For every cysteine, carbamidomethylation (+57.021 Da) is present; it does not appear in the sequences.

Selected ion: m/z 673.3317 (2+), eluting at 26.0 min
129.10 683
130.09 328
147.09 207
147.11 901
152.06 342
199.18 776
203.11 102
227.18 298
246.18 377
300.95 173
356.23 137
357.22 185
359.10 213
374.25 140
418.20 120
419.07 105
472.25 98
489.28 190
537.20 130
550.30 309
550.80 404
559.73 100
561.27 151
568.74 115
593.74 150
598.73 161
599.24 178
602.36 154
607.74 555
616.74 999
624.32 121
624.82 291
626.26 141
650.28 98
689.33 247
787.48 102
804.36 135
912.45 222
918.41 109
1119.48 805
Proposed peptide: ILGGSNDGAGNNEK (probable)
Modifications: none; Elemental formula: C53H88N18O23; Calculated monoisotopic mass: 1344.6270 Da; Precursor error: +16.2 ppm; Bond coverage: 6 of 13; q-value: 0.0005; Precursor neutral mass: 1344.649 Da; Order not fixed by the main ion series: G3-S5, G8-A9, G10-E13
Ions assigned: y1-18 (129.10), y1-17 (130.09), y1 (147.11), a2 (199.18), b2 (227.18), y5 (561.27), y7 (689.33), y8 (804.36), y9 (918.41), y12 (1119.48)

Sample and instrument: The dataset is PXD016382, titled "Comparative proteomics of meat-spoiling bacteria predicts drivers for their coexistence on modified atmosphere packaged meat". The sample: material: bacterial cells; medium: meat simulation medium; time: exponential growth phase. The digesting enzyme was trypsin. MS2 spectra: HCD, acquired on Q Exactive HF-X.